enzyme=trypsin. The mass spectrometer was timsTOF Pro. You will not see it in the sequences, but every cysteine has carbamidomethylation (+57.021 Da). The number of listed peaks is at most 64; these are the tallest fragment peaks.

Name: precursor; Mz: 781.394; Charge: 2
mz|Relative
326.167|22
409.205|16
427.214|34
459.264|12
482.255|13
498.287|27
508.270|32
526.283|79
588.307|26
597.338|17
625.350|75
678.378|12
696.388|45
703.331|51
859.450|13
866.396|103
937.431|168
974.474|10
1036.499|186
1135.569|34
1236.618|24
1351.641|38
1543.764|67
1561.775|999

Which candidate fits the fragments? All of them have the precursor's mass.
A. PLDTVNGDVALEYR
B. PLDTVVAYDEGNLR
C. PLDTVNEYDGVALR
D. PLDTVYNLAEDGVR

B

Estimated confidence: firm, 99%
Identified fragments:
- b3, 326.167
- b4-H2O, 409.205
- b4, 427.214
- y4, 459.264
- a5, 498.287
- b5-H2O, 508.270
- b5, 526.283
- y5, 588.307
- b6, 625.350
- b7-H2O, 678.378
- b7, 696.388
- y6, 703.331
- b8, 859.450
- y7, 866.396
- y8, 937.431
- b9, 974.474
- y9, 1036.499
- y10, 1135.569
- y11, 1236.618
- y12, 1351.641
- precursor, 1561.775